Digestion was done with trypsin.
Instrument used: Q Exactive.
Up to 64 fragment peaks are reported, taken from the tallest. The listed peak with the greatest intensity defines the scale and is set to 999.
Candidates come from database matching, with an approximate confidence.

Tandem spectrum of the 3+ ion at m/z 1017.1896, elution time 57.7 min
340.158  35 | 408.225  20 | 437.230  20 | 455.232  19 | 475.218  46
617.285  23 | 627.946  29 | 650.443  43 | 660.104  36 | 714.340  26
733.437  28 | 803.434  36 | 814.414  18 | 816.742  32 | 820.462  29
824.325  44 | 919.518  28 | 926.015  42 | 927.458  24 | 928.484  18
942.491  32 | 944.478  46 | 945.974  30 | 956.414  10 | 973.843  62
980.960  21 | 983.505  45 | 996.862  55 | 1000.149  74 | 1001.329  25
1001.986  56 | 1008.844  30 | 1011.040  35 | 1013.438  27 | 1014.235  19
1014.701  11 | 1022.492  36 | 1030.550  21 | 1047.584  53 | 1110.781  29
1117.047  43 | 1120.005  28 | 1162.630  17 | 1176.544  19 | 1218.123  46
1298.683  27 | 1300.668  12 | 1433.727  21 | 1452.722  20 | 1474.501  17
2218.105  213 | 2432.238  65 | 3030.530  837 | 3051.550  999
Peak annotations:
733.437  y6
820.462  y7
919.518  y8
1047.584  y9
1162.630  y10
2218.105  y19
2432.238  y21
617.285  b5
928.484  b8
803.434  y7-NH3
1030.550  y9-NH3
814.414  b7-NH3
First choice: EPQVYTLPPSREEMTKN[+0.9840]QVSLTC[+57.0215]LVK isolated at M+1 - 0.90
Formula: C132H218N34O44S2
Theoretical neutral mass: 3047.5308 Da
Observed mass: 3048.547 Da (M+1 peak)
Order not fixed by the main ion series: E1-Y5, T6-L7, P9-K16, L21-K26